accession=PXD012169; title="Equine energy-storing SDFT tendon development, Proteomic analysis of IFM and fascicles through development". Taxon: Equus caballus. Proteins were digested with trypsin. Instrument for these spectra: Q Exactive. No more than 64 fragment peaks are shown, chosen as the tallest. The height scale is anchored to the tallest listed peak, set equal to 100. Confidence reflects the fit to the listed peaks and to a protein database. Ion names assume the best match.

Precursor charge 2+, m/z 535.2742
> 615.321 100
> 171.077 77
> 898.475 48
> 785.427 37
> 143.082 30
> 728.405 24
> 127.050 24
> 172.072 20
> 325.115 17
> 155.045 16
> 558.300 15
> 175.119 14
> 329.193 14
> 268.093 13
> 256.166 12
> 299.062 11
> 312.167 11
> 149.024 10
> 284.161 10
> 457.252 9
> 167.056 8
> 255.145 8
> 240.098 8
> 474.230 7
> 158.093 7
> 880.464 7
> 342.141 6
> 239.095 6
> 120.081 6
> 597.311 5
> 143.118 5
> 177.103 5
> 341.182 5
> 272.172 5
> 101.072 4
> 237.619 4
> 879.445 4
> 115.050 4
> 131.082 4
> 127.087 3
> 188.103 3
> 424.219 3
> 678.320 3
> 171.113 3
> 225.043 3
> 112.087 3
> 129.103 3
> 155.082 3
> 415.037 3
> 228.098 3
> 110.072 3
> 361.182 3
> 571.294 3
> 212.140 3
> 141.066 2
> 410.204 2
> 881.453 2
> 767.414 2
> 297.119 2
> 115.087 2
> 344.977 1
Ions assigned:
mz,ion
175.119,y1 +R
272.172,y2 +P
329.193,y3 +G
457.252,y4 +Q
558.300,y5 +T
615.321,y6 +G
728.405,y7 +I
785.427,y8 +G
898.475,y9 +P(+15.99)
172.072,b2 +GN
342.141,b4 +P(+15.99)G
158.093,y1-NH3
255.145,y2-NH3
312.167,y3-NH3
597.311,y6-H2O
767.414,y8-H2O
880.464,y9-H2O
881.453,y9-NH3
155.045,b2-NH3
268.093,b3-NH3
325.115,b4-NH3
127.087,internal GP-CO
143.082,internal P(+15.99)G-CO
143.118,internal GI-CO
155.082,internal GP
171.077,internal P(+15.99)G
171.113,internal GI
228.098,internal NP(+15.99)
284.161,internal P(+15.99)GI
341.182,internal P(+15.99)GIG
101.072,imm Q
112.087,imm R-NH3
Hits:
1) GNP(+15.99)GIGTQGPR (0.90)
Molecular formula: C43H72N16O16
Theoretical neutral mass: 1068.5312 Da
Explained intensity: 78%
Bonds covered: 9 of 10
Protein match: Collagen alpha-1(XIV) chain (COL14A1, A0A9L0RD15)
Organism: Equus caballus
Precursor neutral mass: 1068.534 Da
Order not shown by the fragments: G1-N2